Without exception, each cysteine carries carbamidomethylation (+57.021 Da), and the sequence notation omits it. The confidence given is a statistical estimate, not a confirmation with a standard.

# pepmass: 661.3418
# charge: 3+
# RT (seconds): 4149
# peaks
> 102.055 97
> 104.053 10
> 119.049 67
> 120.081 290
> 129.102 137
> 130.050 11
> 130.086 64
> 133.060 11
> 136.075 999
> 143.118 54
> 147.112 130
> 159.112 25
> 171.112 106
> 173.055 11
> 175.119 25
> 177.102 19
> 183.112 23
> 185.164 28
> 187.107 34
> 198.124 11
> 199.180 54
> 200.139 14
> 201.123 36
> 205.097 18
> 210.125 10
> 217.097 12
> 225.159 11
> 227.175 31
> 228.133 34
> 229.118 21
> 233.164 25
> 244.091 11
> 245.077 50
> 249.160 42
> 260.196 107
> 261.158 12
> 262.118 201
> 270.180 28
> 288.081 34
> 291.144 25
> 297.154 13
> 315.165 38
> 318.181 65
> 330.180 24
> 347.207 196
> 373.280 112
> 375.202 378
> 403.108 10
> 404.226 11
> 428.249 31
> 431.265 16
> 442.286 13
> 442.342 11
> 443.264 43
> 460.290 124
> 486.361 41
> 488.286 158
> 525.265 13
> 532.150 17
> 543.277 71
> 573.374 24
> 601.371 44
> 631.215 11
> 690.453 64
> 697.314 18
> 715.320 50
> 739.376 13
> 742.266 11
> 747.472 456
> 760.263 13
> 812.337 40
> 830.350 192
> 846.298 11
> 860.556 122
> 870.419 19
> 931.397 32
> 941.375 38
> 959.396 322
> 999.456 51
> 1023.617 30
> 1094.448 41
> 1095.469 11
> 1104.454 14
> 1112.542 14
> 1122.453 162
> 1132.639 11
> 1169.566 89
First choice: KADLDGDDEYLGGFIILK
Match probability: 99%
Modified residues: none
Mass error: -0.4 ppm
Bond coverage: 14 of 17
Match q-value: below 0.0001
Source protein: Chemotaxis protein CheW (HMPREF9195_01884, A0AA87NQJ6)
Annotation: 136.075: Imm-Y | 747.472: y7 | 375.202: internal LGGF | 959.396: b9 | 120.081: Imm-F | 262.118: internal GGF | 830.350: b8 | 1122.453: b10 | 129.102: y1-H2O | 147.112: y1 | 860.556: y8 | 373.280: y3 | 260.196: y2 | 171.112: internal LG | 102.055: Imm-E | 543.277: b5 | 318.181: internal GFI | 130.086: y1-NH3 | 690.453: y6 | 143.118: internal LG-CO | 199.180: internal II-CO | 715.320: b7 | 245.077: internal DE | 486.361: y4 | 812.337: b8-H2O | 941.375: b9-H2O | 315.165: b3 | 201.123: internal DL-CO | 288.081: internal DGD | 228.133: internal LGG | 931.397: a9 | 227.175: internal II | 428.249: b4 | 1023.617: y9 | 233.164: internal FI-CO | 183.112: b2-NH3 | 229.118: internal DL | 177.102: internal GF-CO | 205.097: internal GF | 697.314: b7-H2O | 431.265: internal GFII | 200.139: b2 | 1104.454: b10-H2O | 525.265: b5-H2O | 297.154: b3-H2O | 261.158: internal FI | 173.055: internal DG | 403.108: internal DGDD

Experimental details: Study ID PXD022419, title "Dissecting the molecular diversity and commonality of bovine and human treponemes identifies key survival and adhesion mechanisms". Experimental condition: material: cell pellet. The peptides come from proteins digested with trypsin. MS used: Q Exactive.